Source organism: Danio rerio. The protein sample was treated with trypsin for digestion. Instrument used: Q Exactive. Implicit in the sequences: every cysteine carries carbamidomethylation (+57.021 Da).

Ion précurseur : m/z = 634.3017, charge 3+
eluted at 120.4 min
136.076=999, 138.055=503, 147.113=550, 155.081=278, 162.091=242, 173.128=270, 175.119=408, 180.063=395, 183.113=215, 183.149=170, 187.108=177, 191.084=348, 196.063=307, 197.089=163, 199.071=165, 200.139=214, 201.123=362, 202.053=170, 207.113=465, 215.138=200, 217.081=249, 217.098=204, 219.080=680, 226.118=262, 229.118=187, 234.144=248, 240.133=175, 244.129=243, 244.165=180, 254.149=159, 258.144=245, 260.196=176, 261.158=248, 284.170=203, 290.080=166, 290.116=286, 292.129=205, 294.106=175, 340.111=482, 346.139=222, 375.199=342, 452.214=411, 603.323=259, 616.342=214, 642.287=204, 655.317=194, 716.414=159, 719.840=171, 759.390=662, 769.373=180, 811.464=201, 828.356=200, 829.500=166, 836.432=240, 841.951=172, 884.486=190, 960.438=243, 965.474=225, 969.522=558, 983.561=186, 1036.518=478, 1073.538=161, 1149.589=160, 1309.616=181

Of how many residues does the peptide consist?
Residue count: 16.

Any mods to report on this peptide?
Modifications to report: none.

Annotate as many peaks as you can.
147.113 y(1); 234.144 y(2); 375.199 y(6)++; 836.432 y(7); 965.474 y(8); 1036.518 y(9); 1149.589 y(10); 1309.616 y(11); 655.317 y(11)++; 719.840 y(12)++; 769.373 y(13)++; 217.098 b(2)-H2O; 346.139 b(3)-H2O; 207.113 a(2)

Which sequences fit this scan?
FSEVECLAESHQHLSK
How sure: 99%
Lower-ranked matches: none close

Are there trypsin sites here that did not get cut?
There are none.